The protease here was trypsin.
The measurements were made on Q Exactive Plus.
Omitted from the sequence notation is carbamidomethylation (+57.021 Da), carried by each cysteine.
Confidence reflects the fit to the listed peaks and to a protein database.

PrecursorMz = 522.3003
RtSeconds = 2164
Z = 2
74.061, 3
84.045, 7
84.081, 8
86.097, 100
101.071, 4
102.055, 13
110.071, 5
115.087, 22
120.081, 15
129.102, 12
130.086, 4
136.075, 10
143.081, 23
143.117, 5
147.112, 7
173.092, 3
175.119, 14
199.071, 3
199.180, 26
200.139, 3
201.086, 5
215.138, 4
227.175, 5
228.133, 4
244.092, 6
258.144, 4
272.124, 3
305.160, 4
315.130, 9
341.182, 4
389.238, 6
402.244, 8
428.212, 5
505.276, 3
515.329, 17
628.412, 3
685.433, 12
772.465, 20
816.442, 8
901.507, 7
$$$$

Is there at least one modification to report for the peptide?
No modifications to list.

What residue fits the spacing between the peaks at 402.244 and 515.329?
Taking the difference yields 113.085, in agreement with leucine or isoleucine (L/I), residue mass 113.084.

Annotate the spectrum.
- 175.119: y1 +R
- 402.244: y3 +NL
- 515.329: y4 +I
- 628.412: y5 +I
- 685.433: y6 +G
- 772.465: y7 +S
- 901.507: y8 +E
- 143.081: b2 +AA
- 272.124: b3 +E
- 115.087: a2
- 173.092: int AE-CO
- 199.180: int II-CO
- 200.139: int IN-CO
- 201.086: int AE
- 227.175: int II
- 228.133: int IN
- 258.144: int SGI
- 84.045: Imm-E-H2O
- 86.097: Imm-L/I
- 102.055: Imm-E

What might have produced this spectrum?
AAESGIINLR
Confidence: highly likely, 90%

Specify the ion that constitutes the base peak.
The peak at m/z 86.097 is Imm-L/I: the immonium ion of leucine or isoleucine.

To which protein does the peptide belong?
Ribosomal protein L16 (rpl16, F1DGP9), residues 37 to 46.

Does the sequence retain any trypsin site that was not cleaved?
It has none.

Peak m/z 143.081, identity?
At m/z 143.081 the ion is b2, which denotes the first 2 residues (AA), charge 1+.